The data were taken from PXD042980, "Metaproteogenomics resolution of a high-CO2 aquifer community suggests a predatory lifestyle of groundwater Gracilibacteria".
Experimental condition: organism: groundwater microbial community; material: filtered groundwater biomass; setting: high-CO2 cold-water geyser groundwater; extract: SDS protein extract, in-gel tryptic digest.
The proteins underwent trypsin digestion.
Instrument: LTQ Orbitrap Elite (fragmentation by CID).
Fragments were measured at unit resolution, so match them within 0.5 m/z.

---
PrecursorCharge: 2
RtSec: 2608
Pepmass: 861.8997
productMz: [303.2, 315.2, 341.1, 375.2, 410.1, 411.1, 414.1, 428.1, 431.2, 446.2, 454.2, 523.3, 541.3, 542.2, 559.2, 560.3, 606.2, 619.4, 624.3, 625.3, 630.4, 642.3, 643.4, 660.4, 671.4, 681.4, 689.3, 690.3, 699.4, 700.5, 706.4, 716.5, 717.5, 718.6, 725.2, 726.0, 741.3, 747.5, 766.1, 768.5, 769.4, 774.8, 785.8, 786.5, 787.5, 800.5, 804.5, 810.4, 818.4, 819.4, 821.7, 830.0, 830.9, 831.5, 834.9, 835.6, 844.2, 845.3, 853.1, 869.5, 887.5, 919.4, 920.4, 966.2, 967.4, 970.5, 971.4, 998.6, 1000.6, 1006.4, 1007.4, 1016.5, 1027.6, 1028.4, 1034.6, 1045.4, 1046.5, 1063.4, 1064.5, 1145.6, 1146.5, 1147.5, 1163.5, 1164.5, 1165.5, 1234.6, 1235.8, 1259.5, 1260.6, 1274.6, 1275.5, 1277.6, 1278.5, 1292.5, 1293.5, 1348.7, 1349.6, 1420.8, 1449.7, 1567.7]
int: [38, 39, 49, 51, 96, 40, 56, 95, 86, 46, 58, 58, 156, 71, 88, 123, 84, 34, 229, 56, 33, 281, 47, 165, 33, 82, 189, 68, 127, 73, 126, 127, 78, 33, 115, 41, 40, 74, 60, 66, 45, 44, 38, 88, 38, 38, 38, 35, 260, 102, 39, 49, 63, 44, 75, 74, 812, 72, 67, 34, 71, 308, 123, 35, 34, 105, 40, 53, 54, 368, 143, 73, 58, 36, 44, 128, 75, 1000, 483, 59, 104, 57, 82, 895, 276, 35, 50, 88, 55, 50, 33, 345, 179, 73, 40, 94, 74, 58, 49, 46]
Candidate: SSVTALTGSTEEEQFH (highly likely, 90%)
Chemical formula: C72H111N19O30 | Precursor mass error: +6.0 ppm | Matched intensity: 68% | Backbone bonds with an ion: 13 of 15 | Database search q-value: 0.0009 | Neutral mass: 1721.785 Da | Stretches of unproven order: S1-V3
Ion assignments: 303.2 -> y2 | 375.2 -> b4 | 414.1 -> y3-NH3 | 428.1 -> b5-H2O | 431.2 -> y3 | 446.2 -> b5 | 541.3 -> b6-H2O | 559.2 -> b6 | 560.3 -> y4 | 642.3 -> b7-H2O | 660.4 -> b7 | 671.4 -> y5-H2O | 689.3 -> y5 | 690.3 -> y5 iso1 | 699.4 -> b8-H2O | 700.5 -> b8-H2O iso1 | 716.5 -> y13-H2O^2+ | 725.2 -> y13^2+ | 786.5 -> b9-H2O | 787.5 -> b9-H2O iso1 | 804.5 -> b9 | 818.4 -> y6 | 819.4 -> y6 iso1 | 887.5 -> b10-H2O | 919.4 -> y7 | 920.4 -> y7 iso1 | 1006.4 -> y8 | 1007.4 -> y8 iso1 | 1016.5 -> b11-H2O | 1034.6 -> b11 | 1045.4 -> y9-H2O | 1063.4 -> y9 | 1064.5 -> y9 iso1 | 1145.6 -> b12-H2O | 1146.5 -> y10-H2O | 1163.5 -> b12 | 1164.5 -> y10 | 1165.5 -> y10 iso1 | 1259.5 -> y11-H2O | 1274.6 -> b13-H2O | 1275.5 -> b13-H2O iso1 | 1277.6 -> y11 | 1278.5 -> y11 iso1 | 1292.5 -> b13 | 1293.5 -> b13 iso1 | 1348.7 -> y12 | 1349.6 -> y12 iso1 | 1420.8 -> b14 | 1449.7 -> y13 | 1567.7 -> b15